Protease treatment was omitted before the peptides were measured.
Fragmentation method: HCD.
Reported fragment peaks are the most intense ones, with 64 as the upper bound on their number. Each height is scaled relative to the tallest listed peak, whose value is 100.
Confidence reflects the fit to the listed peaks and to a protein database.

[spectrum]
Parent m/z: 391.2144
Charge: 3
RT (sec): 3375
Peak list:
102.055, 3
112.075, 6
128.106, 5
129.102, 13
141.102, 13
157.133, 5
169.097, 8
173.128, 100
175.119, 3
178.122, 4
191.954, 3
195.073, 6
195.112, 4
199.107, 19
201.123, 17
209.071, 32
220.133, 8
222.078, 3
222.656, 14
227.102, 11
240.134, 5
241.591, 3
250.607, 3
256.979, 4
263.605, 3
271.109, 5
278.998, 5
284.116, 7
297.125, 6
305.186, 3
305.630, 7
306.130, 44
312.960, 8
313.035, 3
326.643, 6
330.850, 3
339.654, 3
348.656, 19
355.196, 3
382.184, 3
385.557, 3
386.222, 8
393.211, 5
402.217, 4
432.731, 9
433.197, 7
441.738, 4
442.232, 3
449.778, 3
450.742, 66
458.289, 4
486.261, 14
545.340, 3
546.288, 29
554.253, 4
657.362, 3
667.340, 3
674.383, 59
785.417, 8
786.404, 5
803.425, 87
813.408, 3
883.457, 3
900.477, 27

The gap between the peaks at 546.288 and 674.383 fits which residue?
The distance between the peaks is 128.095, which fits the residue mass of lysine (K), 128.095.

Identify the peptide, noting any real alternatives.
SLAPEKLREE [99%]

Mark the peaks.
m/z 173.128: a2
m/z 803.425: y6
m/z 450.742: y7^2
m/z 674.383: y5
m/z 546.288: y4
m/z 900.477: y7
m/z 199.107: int. PE-CO
m/z 201.123: b2
m/z 486.261: y8^2
m/z 141.102: int. AP-CO
m/z 227.102: int. PE
m/z 169.097: int. AP
m/z 785.417: y6-H2O
m/z 393.211: y6-H2O^2
m/z 786.404: y6-NH3
m/z 402.217: y6^2
m/z 441.738: y7-H2O^2
m/z 883.457: y7-NH3
m/z 442.232: y7-NH3^2
m/z 657.362: y5-NH3
m/z 355.196: int. PEK
m/z 102.055: imm(E)

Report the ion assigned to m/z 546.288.
It is y4 at m/z 546.288: the last 4 residues (LREE), charge 1+.

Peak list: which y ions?
y4, y5, y6, y7 and y8.

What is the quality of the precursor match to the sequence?
Theoretical m/z 391.2154; mass error -2.6 ppm.

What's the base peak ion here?
The m/z 173.128 peak is a2, meaning the first 2 residues (SL), charge 1+, minus CO.